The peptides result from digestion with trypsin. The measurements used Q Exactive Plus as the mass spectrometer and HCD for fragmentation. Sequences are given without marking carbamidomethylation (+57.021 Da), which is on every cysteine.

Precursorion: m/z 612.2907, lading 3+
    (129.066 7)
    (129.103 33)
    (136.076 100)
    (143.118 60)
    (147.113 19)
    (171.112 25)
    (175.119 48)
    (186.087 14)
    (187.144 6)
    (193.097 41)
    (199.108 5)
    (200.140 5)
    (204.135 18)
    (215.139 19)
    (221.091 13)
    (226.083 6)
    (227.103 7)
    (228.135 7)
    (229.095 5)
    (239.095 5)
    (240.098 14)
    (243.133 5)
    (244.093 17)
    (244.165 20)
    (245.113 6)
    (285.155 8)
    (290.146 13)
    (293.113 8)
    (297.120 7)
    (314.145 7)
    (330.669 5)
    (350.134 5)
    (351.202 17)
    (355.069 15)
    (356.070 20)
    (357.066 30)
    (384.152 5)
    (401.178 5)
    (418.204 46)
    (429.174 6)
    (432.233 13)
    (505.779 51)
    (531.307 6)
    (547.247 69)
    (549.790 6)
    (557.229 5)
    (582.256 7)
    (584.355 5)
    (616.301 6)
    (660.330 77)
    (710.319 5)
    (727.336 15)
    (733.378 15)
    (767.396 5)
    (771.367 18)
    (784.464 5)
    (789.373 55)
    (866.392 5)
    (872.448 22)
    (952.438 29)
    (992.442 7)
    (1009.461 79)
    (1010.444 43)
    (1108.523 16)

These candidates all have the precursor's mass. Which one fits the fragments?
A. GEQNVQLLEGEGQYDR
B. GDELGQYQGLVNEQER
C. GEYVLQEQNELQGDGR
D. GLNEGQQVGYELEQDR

D.

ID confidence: high, 99%
Identified fragments:
  136.076 Y immonium
  143.118 a2
  171.112 b2
  175.119 y1
  186.087 internal GQ
  193.097 internal GY-CO
  200.140 internal LN-CO
  215.139 internal EL-CO
  221.091 internal GY
  226.083 internal NE-H2O
  228.135 internal LN
  243.133 internal EL
  244.093 internal NE
  285.155 b3
  290.146 y2
  293.113 internal YE
  314.145 internal GQQ
  330.669 y5^2
  350.134 internal GYE
  401.178 y3-NH3
  418.204 y3
  429.174 internal NEGQ
  547.247 y4
  582.256 b6-NH3
  660.330 y5
  727.336 b7
  771.367 y6-H2O
  789.373 y6
  866.392 b9-NH3
  952.438 y7
  1009.461 y8
  1108.523 y9